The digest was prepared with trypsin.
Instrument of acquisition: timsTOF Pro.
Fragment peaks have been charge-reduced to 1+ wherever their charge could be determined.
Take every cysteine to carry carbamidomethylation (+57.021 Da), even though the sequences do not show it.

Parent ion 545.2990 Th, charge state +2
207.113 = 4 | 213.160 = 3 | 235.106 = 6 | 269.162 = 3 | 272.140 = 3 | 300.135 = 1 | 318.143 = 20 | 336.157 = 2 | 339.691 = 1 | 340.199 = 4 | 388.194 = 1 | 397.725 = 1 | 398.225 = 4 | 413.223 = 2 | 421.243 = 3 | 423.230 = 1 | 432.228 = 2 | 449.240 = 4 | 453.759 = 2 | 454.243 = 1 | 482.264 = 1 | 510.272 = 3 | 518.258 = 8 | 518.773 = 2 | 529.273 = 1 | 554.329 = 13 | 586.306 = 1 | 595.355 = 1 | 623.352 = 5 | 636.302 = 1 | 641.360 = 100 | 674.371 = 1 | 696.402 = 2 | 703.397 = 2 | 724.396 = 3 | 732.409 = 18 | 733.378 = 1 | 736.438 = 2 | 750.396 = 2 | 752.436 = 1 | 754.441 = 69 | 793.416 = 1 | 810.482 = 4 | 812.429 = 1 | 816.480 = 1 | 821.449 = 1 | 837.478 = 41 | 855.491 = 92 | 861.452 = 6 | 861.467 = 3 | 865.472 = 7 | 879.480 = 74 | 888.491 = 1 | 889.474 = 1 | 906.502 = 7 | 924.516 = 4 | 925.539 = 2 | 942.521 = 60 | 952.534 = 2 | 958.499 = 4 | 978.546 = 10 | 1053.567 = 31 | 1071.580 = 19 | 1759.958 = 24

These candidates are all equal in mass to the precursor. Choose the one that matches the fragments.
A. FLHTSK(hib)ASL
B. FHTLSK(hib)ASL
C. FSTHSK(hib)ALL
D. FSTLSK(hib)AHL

Select D (FSTLSK(hib)AHL). Number of matched b and y ions: 4 for A, 3 for B, 6 for C and 13 for D.

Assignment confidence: 90%
Peak labels: y5 at 641.360, y7 at 855.491, y6 at 754.441, y8 at 942.521, y7-H2O at 837.478, b3-H2O at 318.143, y4 at 554.329, b5-H2O at 518.258, b2 at 235.106, y5-H2O at 623.352, b8 at 958.499, y8-H2O at 924.516, b4 at 449.240, y3 at 340.199, a2 at 207.113, y2 at 269.162, a4 at 421.243, b3 at 336.157, y6-H2O at 736.438, b6 at 750.396, b6-NH3 at 733.378, b7 at 821.449